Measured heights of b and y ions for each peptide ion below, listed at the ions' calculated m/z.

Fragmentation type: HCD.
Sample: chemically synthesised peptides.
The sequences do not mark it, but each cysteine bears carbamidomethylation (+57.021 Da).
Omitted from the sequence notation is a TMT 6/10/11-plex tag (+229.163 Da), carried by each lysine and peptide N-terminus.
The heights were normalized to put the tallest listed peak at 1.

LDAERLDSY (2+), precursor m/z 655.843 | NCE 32
182.0812,0.08 (y1)
269.1132,0.09 (y2)
343.2543,0.09 (b1)
407.7346,0.13 (b5²⁺)
458.2812,0.29 (b2)
521.7902,1.00 (b7²⁺)
529.3184,0.10 (b3)
565.3062,0.10 (b8²⁺)
653.3253,0.08 (y5)
658.3609,0.16 (b4)
853.4050,0.35 (y7)
968.4319,0.13 (y8)

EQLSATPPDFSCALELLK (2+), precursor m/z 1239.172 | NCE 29
359.2128,0.07 (b1)
376.2757,0.27 (y1)
487.2714,0.13 (b2)
489.3598,0.13 (y2)
600.3555,0.20 (b3)
602.4438,0.13 (y3)
687.3875,0.20 (b4)
731.4865,0.07 (y4)
758.4246,0.33 (b5)
809.9392,0.07 (y12²⁺)
859.4723,1.00 (b6)
860.4631,0.67 (y13²⁺)
1168.6047,0.13 (b9)
1309.7388,0.13 (y9)
1618.8712,0.33 (y12)

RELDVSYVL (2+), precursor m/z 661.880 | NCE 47
132.1019,0.04 (y1)
231.1703,0.09 (y2)
372.2161,1.00 (b4²⁺)
386.2713,0.07 (b1)
421.7503,0.06 (b5²⁺)
465.2663,0.12 (b6²⁺)
515.3139,0.05 (b2)
628.3979,0.03 (b3)
743.4249,0.35 (b4)
842.4933,0.05 (b5)
929.5254,0.07 (b6)

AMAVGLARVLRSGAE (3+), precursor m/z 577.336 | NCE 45
148.0604,0.27 (y1)
219.0975,0.10 (y2)
276.1190,0.04 (y3)
301.2073,0.32 (b1)
432.2478,0.40 (b2)
444.2565,0.04 (y8²⁺)
500.3022,0.12 (b8²⁺)
503.2849,1.00 (b3)
519.2521,0.07 (y5)
549.8364,0.05 (b9²⁺)
564.8278,0.04 (y11²⁺)
602.3533,0.29 (b4)
606.3784,0.07 (b10²⁺)
614.3621,0.04 (y12²⁺)
632.3362,0.19 (y6)
649.8806,0.04 (y13²⁺)
659.3748,0.73 (b5)
715.4008,0.11 (y14²⁺)
731.4046,0.23 (y7)
772.4589,0.12 (b6)
843.4960,0.04 (b7)

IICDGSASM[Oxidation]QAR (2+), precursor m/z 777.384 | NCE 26
175.1190,0.14 (y1)
246.1561,0.02 (y2)
340.1632,0.01 (y6²⁺)
343.2543,0.50 (b1)
374.2146,0.03 (y3)
456.3383,0.31 (b2)
608.2820,0.02 (y5)
616.3690,0.08 (b3)
679.3192,0.03 (y6)
731.3959,1.00 (b4)
766.3512,0.02 (y7)
788.4174,0.03 (b5)
823.3727,0.74 (y8)
875.4494,0.06 (b6)
938.3996,0.07 (y9)
946.4865,0.10 (b7)
1033.5186,0.06 (b8)
1098.4303,0.19 (y10)
1180.5540,0.05 (b9)
1211.5143,0.30 (y11)
1379.6497,0.07 (b11)